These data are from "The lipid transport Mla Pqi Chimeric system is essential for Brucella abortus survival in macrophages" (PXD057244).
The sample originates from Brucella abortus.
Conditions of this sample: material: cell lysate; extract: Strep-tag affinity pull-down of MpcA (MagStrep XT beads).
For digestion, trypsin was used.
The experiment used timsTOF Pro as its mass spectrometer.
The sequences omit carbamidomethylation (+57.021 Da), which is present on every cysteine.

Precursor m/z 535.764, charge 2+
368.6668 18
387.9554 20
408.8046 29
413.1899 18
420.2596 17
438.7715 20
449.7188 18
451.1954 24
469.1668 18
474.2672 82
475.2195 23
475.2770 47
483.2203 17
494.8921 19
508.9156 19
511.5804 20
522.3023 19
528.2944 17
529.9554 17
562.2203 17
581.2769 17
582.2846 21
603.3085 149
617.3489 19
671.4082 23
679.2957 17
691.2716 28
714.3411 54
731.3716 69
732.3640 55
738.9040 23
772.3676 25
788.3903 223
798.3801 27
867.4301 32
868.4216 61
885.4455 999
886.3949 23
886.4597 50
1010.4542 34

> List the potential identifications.
ANPGQEGIER
P(correct): 0.99

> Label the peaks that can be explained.
y8 885.4455
y7 788.3903
y5 603.3085
y4 474.2672
y6 731.3716
y8-NH3 868.4216
y6-NH3 714.3411
y8-H2O 867.4301
b5-NH3 451.1954
int PGQEGI 582.2846

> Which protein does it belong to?
GTPase Obg (obg, Q57B45), residues 141 to 150.

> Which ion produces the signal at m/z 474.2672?
The peak at m/z 474.2672 belongs to y4, i.e. the last 4 residues (GIER), charge 1+.

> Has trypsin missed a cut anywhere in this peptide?
No missed cleavages.